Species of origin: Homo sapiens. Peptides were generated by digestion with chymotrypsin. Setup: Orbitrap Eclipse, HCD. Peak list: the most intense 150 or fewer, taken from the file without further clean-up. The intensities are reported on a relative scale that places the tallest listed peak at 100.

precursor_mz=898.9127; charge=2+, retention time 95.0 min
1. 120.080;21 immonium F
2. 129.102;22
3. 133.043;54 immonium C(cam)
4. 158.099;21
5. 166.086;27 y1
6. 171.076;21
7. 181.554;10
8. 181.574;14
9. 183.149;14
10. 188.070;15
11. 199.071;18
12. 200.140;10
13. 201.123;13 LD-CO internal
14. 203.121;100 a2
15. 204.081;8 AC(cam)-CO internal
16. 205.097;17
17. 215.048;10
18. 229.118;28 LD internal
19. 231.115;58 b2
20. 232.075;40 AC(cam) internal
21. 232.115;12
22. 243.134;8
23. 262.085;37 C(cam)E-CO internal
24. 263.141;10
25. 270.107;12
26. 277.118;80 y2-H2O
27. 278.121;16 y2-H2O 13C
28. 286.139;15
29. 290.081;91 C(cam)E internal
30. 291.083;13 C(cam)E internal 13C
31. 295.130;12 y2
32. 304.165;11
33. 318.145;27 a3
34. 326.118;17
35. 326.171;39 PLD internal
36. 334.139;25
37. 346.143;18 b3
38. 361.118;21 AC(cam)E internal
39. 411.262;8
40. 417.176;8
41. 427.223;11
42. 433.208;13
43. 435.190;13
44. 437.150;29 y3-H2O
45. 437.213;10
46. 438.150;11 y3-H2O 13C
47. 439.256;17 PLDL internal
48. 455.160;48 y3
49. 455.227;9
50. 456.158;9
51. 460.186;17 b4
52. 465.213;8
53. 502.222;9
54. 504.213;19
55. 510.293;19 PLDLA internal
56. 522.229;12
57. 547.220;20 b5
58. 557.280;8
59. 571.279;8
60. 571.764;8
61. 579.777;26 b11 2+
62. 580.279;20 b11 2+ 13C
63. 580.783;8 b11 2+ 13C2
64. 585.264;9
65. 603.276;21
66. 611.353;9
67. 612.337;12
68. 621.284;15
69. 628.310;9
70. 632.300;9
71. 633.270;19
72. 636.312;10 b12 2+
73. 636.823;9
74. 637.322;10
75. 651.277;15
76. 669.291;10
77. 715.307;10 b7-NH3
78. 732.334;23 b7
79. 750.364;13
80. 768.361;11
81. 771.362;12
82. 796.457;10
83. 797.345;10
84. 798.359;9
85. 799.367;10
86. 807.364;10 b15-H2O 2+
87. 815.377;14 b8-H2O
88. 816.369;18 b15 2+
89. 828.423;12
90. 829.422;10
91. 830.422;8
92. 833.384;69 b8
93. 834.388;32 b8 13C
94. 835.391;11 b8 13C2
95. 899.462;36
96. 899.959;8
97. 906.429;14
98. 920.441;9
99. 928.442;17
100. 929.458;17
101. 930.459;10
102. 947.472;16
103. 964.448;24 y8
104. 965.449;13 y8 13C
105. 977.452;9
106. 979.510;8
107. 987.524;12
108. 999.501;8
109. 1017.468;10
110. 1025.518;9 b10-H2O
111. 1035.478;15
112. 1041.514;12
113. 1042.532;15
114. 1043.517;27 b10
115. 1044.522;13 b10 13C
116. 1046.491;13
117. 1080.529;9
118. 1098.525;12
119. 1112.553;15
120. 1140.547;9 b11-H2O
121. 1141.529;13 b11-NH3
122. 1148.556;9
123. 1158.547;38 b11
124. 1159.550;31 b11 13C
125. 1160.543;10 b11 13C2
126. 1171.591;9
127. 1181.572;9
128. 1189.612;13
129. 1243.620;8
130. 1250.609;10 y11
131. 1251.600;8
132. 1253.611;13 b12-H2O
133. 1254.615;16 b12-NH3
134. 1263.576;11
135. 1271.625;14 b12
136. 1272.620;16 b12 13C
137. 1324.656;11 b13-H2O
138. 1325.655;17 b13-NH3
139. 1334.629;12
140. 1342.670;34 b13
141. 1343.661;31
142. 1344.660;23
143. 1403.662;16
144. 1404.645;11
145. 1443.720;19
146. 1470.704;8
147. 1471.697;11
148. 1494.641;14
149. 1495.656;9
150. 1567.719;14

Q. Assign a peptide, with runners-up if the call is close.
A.
- MVDNSGKTPLDLAC(cam)EF: 0.99

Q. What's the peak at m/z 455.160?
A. Identity of m/z 455.160: y3 - the last 3 residues (CEF), charge 1+.

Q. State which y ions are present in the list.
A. y1, y2, y3, y8 and y11.